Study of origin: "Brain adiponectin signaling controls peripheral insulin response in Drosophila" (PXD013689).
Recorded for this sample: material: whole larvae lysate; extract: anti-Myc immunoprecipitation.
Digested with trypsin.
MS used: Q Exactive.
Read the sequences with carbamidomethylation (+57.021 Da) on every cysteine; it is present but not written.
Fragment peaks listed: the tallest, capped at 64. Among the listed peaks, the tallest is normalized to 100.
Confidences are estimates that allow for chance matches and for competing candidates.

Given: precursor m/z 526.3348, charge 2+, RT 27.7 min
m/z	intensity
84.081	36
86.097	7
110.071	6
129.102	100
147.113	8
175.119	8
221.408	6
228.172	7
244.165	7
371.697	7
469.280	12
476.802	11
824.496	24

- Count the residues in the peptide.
  The peptide has 9 residues.

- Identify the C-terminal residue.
  The residue is lysine (K).

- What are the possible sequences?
  - VKVQKPQPK | 0.99

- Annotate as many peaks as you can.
  84.08 -> Imm-K-NH3; 129.10 -> y1-H2O; 147.11 -> y1; 228.17 -> b2; 244.17 -> y2; 469.28 -> y4; 476.80 -> y8++; 824.50 -> y7

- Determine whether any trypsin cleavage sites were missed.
  No cut occurred after K2, so the count is 1.

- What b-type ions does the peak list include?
  b2.